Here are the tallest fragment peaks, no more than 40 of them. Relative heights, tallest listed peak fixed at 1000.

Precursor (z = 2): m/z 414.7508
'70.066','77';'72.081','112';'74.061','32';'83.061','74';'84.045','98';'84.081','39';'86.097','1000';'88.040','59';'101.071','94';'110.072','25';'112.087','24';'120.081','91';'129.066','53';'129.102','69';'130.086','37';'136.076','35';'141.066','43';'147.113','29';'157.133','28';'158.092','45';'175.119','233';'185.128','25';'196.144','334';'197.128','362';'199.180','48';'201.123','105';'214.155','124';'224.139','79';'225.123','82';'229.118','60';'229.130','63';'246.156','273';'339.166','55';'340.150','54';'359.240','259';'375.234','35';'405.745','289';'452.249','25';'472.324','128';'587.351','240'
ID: QLDLIAR
Probability correct: 0.65
Also possible: QLDILAR, 0.35
Observed mass: 827.487 Da
Fragment ions (first sequence): 84.045 = Imm-Q-NH3, 86.097 = Imm-L/I, 88.040 = Imm-D, 101.071 = a1, 112.087 = Imm-R-NH3, 157.133 = internal IA-CO, 158.092 = y1-NH3, 175.119 = y1, 185.128 = internal IA, 201.123 = internal LD-CO, 214.155 = a2, 224.139 = b2-H2O, 225.123 = b2-NH3, 229.118 = internal LD, 229.130 = y2-NH3, 246.156 = y2, 339.166 = b3-H2O, 340.150 = b3-NH3, 359.240 = y3, 405.745 = parent-H2O^2, 452.249 = b4-H2O, 472.324 = y4, 587.351 = y5

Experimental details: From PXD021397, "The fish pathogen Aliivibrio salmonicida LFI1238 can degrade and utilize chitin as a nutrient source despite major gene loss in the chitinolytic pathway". This one is from Aliivibrio salmonicida LFI1238. Experimental condition: strain: LFI1238; medium: minimal medium with 1% beta-chitin as sole carbon source; time: mid-exponential phase. Proteins were subjected to digestion with trypsin. Instrument used: Q Exactive. Fragmentation used: HCD.